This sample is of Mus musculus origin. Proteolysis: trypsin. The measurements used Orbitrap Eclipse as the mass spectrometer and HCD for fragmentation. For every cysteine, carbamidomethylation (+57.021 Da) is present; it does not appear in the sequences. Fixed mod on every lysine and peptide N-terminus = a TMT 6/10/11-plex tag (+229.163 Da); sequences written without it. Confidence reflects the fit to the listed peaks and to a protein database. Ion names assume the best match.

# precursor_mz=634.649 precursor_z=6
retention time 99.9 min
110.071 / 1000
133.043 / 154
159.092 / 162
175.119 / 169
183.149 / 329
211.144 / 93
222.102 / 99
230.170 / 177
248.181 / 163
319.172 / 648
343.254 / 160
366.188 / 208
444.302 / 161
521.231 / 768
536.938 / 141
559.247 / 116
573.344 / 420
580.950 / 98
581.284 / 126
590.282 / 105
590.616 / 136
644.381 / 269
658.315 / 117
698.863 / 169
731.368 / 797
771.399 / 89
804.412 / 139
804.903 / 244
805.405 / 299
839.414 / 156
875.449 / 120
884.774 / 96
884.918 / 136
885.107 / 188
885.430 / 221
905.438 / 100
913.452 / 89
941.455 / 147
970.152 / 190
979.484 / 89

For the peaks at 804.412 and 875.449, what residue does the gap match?
Measured gap 71.037 versus residue mass 71.037: a match to alanine (A).

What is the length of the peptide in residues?
Length: 31 residues.

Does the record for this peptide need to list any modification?
No reportable modification.

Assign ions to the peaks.
175.119 [y1]; 319.172 [y3]; 521.231 [y5]; 731.368 [y7]; 366.188 [y7 2+]; 343.254 [b1]; 444.302 [b2]; 573.344 [b3]; 644.381 [b4]; 804.412 [b5]; 875.449 [b6]; 698.863 [b10 2+]; 804.903 [b12 2+]; 536.938 [b12 3+]; 884.918 [b13 2+]; 590.282 [b13 3+]; 941.455 [b14 2+]; 884.774 [b21 3+]; 183.149 [PL-CO internal]; 211.144 [PL internal]; 110.071 [Imm-H]; 133.043 [Imm-C(cam)]; 159.092 [Imm-W]; 230.170 [whole tag]; 590.616 [b13 3+ isotope]; 805.405 [b12 2+ isotope]; 885.107 [b21 3+ isotope]

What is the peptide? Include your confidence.
LTEACAHLRDPDCLLVATDRDPWHPLSDGSR (99%)